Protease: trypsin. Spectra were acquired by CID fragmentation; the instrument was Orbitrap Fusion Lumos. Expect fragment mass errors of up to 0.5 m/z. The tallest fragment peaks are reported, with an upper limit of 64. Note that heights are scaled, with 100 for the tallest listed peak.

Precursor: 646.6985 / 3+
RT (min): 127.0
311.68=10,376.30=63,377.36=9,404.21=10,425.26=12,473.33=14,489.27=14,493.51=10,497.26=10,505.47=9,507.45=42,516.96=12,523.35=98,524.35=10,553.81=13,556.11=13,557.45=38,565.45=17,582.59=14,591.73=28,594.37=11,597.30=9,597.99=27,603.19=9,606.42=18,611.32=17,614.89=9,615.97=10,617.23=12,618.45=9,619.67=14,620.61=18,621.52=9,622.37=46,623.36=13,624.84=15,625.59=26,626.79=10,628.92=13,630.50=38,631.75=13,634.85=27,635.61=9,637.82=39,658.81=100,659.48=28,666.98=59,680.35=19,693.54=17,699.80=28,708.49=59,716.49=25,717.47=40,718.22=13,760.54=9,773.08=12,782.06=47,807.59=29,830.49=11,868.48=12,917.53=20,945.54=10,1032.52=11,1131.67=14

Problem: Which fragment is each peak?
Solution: 376.30 y1 +K[+229.1629], 523.35 y2 +M[+15.9949], 622.37 y3 +V, 311.68 y3 2+, 693.54 y4 +A, 807.59 y5 +N, 497.26 y7 2+ +SV, 611.32 y9 2+ +PM, 630.50 b4, 717.47 b5 +S, 945.54 b7 +PM, 473.33 b7 2+, 1032.52 b8 +S, 516.96 b8 2+, 1131.67 b9 +V, 658.81 b11 2+ +NA, 708.49 b12 2+ +V, 782.06 b13 2+ +M[+15.9949], 557.45 b9-H2O 2+, 773.08 b13-H2O 2+, 377.36 y1 isotope, 524.35 y2 isotope

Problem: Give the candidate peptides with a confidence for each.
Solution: {"[+229.1629]-SSLLSPMSVNAVM[+15.9949]K[+229.1629]": "99%"}

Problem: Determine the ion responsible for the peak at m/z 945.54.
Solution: The identity of the m/z 945.54 peak is b7: the first 7 residues (SSLLSPM), charge 1+.

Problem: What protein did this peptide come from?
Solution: T-complex protein 1 subunit delta (CCT4, P50991), residues 180 to 193.